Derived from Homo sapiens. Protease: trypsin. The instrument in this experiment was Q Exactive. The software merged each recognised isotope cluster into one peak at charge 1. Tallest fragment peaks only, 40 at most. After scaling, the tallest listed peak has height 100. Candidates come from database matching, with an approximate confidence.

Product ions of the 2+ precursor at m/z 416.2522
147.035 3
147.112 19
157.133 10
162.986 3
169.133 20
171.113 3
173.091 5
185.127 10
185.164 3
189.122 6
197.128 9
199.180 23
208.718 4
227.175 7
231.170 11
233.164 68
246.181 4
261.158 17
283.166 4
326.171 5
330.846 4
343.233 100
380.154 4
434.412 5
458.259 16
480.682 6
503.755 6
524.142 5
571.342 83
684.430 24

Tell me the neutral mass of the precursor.
Applying (m/z − 1.00728) × 2 yields 830.490 Da.

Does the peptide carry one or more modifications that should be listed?
No, none.

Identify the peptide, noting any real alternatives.
FLLDPVK, 99%

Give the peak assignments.
343.233,y3
571.342,y5
233.164,a2
684.430,y6
199.180,int. LL-CO
169.133,int. PV-CO
147.112,y1
261.158,b2
458.259,y4
197.128,int. PV
227.175,int. LL
326.171,int. LDP
246.181,y2